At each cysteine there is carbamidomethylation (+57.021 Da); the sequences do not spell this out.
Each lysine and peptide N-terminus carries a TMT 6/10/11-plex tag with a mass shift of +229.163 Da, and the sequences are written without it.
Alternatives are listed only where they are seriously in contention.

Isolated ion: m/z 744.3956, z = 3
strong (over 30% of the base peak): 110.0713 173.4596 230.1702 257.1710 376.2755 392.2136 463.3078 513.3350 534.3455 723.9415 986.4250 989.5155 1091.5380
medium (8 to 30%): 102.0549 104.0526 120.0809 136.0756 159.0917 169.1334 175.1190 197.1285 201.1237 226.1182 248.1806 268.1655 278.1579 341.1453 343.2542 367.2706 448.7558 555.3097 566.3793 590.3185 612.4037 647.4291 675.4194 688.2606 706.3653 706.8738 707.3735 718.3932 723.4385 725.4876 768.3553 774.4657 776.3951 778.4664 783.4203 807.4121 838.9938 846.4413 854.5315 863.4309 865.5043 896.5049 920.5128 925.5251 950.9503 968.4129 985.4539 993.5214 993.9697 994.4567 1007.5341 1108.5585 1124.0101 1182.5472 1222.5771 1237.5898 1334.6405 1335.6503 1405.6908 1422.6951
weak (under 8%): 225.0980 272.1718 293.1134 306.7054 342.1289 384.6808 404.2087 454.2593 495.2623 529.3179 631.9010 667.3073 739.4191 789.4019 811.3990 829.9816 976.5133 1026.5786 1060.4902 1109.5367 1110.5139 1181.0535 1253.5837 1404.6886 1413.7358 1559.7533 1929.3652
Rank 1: YCNTW[Dioxidation]PVAISMLASK (probable, 90%)
Mods: dioxidation on W5 | Formula: C94[13C]8H161N21[15N]2O28S2 | Precursor mass error: +5.3 ppm | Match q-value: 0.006 | Protein's organism: Homo sapiens | Observed mass: 2230.165 Da
Fragment matches:
immonium M 104.05
immonium Y 136.08
immonium W 159.09
tag ion 230.17
int PVA 268.17
y1 376.28
y2 463.31
y3 534.35
y4 647.43
b3 667.31
b4 768.36
y5 778.47
y6 865.50
b5-H2O 968.41
b5 986.43
b7 1182.55
b8 1253.58

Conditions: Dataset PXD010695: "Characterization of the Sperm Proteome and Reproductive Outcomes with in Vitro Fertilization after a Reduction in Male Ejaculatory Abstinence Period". Origin (species): Homo sapiens. Sample details: material: sperm from semen; clinical group: normal. The digesting enzyme was trypsin. Note that the data were acquired on Orbitrap Fusion with HCD fragmentation.